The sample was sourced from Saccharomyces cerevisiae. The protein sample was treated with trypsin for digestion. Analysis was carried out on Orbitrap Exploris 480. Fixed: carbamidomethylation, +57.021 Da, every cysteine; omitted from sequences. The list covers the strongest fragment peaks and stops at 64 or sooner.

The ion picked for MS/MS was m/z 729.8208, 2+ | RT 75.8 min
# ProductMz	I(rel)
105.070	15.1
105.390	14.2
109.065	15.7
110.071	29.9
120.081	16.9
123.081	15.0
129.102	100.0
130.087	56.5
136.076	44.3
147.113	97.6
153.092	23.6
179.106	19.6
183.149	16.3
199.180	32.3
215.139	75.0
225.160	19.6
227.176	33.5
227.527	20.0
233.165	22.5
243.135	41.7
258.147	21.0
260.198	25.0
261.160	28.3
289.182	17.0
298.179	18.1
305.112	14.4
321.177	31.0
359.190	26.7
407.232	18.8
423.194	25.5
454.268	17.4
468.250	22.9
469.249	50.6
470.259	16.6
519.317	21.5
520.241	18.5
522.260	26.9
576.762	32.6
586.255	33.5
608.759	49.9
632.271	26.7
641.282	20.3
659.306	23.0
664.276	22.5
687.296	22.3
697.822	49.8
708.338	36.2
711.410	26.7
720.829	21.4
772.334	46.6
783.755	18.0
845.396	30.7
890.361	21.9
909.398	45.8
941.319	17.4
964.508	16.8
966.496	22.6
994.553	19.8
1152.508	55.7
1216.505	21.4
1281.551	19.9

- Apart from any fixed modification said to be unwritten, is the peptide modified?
  Yes, the peptide carries oxidation on M9.

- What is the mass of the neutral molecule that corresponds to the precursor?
  1457.627 Da, i.e. (m/z − 1.00728) × 2.

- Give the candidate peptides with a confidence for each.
  LEGSYHWYM(ox)EK, 99%

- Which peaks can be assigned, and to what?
  129.10 [y1-H2O]; 147.11 [y1]; 215.14 [a2]; 130.09 [y1-NH3]; 1152.51 [y9-CH4SO]; 608.76 [y9(2+)]; 697.82 [parent-CH4SO(2+)]; 772.33 [y5]; 909.40 [y6]; 136.08 [immonium Y]; 243.14 [b2]; 708.34 [y5-CH4SO]; 586.26 [y4]; 576.76 [y9-CH4SO(2+)]; 845.40 [y6-CH4SO]; 110.07 [immonium H]; 522.26 [y4-CH4SO]; 359.19 [y3-CH4SO]; 423.19 [y3]; 664.28 [y10-H2O(2+)]; 1216.51 [y9]; 258.15 [y2-H2O]; 1281.55 [y10-CH4SO]